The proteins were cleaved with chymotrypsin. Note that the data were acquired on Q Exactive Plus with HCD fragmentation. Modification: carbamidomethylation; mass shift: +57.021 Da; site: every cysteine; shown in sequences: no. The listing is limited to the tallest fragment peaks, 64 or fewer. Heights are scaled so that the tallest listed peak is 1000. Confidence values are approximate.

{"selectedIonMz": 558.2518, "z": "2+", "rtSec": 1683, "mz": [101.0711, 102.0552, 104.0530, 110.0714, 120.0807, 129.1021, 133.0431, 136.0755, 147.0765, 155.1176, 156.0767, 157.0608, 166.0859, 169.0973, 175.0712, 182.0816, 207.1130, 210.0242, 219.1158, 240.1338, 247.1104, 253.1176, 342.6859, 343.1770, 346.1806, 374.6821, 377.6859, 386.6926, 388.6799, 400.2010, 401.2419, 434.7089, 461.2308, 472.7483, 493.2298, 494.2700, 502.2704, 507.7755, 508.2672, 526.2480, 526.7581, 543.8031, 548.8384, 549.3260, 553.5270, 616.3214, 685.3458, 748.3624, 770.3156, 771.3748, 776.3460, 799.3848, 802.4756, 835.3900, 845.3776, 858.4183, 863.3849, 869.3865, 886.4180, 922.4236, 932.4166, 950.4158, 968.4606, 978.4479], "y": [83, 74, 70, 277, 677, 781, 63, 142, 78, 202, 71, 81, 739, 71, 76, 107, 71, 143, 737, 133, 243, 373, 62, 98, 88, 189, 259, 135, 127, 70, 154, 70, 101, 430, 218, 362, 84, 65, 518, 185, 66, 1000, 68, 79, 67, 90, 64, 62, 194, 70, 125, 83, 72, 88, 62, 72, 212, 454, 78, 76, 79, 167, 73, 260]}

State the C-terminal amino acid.
That is phenylalanine (F).

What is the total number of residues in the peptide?
Number of residues: 9.

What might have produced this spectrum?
{"M(+15.99)VVRNCSSF": "confident"}

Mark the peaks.
- imm M, 104.05
- imm F, 120.08
- imm C(cam), 133.04
- y1+, 166.09
- a2+, 219.12
- b2+, 247.11
- y2+, 253.12
- b3+, 346.18
- b6++, 388.68
- precursor-CH4SO++, 526.25
- b5+, 616.32
- a6+, 748.36
- y6+, 770.32
- b6+, 776.35
- b7-CH4SO+, 799.38
- a7+, 835.39
- b7-H2O+, 845.38
- b7+, 863.38
- y7+, 869.39
- b8-CH4SO+, 886.42
- a8+, 922.42
- b8+, 950.42
- y8+, 968.46

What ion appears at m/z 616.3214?
The peak at m/z 616.3214 is assigned to b5+, which represents the first 5 residues (MVVRN), charge 1+.